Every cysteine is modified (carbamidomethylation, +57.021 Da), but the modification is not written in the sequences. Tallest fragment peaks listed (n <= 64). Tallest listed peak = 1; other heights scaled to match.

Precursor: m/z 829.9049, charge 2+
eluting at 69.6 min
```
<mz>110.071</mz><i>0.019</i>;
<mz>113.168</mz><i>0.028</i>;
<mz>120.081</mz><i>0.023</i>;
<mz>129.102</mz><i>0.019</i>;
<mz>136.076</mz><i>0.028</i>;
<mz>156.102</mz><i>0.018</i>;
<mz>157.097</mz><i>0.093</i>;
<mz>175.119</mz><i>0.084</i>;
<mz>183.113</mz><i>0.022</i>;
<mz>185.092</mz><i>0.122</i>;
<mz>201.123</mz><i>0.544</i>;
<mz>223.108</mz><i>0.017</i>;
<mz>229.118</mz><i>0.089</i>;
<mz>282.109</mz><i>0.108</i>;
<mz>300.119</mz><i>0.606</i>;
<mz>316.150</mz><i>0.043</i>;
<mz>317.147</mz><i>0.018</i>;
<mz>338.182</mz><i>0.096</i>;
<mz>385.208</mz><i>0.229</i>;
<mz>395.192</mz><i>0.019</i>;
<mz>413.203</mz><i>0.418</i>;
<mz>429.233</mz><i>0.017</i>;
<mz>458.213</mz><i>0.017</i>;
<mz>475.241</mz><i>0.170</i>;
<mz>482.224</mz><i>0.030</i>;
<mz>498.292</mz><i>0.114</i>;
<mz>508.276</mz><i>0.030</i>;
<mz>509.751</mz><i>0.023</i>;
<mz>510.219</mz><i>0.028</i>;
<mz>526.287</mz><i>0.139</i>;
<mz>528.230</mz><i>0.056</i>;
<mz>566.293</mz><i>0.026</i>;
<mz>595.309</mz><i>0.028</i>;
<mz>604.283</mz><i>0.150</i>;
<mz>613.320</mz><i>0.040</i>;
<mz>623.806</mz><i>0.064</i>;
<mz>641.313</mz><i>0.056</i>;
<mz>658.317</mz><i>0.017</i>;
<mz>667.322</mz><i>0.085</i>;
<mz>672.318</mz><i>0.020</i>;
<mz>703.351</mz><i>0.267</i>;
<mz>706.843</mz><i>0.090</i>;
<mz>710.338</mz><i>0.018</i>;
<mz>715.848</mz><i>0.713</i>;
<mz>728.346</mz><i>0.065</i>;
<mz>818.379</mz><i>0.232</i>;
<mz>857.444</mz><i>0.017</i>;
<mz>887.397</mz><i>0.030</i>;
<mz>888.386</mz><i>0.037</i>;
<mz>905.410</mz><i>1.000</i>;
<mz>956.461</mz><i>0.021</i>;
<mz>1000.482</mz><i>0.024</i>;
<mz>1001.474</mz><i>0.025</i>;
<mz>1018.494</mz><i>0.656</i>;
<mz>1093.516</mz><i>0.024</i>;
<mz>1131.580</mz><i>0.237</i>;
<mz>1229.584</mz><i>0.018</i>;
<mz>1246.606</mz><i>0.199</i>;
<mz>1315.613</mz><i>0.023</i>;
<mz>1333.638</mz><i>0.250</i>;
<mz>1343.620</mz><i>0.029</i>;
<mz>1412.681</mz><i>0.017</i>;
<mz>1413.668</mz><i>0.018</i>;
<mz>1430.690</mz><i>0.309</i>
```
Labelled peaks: 110.071 [Imm-H], 136.076 [Imm-Y], 157.097 [int(PS-CO)], 175.119 [y1], 185.092 [int(PS)], 201.123 [a2], 229.118 [b2], 282.109 [int(PSD-H2O)], 300.119 [int(PSD)], 316.150 [int(SDL)], 338.182 [y2], 385.208 [a4], 395.192 [b4-H2O], 413.203 [b4], 429.233 [int(SDLL)], 458.213 [y3-NH3], 475.241 [y3], 509.751 [y8++], 510.219 [b5-H2O], 526.287 [int(PSDLL)], 528.230 [b5], 566.293 [y9++], 604.283 [y4], 613.320 [a6], 623.806 [y10++], 641.313 [b6], 658.317 [y11-H2O++], 667.322 [y11++], 703.351 [y5], 706.843 [y12-H2O++], 715.848 [y12++], 818.379 [y6], 887.397 [y7-H2O], 888.386 [y7-NH3], 905.410 [y7], 956.461 [b9], 1000.482 [y8-H2O], 1001.474 [y8-NH3], 1018.494 [y8], 1131.580 [y9], 1229.584 [y10-NH3], 1246.606 [y10], 1333.638 [y11], 1412.681 [y12-H2O], 1413.668 [y12-NH3], 1430.690 [y12]
Best match: DIPSDLLSDVEHYR (prob. 0.99)
Precursor mass error: +0.3 ppm | Matched intensity: 93% | Bond coverage: 12 of 13 | Measured neutral mass: 1657.795 Da | Stretches of unproven order: D1-I2

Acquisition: Protein digestion was performed with trypsin. The measurements used Orbitrap Exploris 480 as the mass spectrometer and HCD for fragmentation.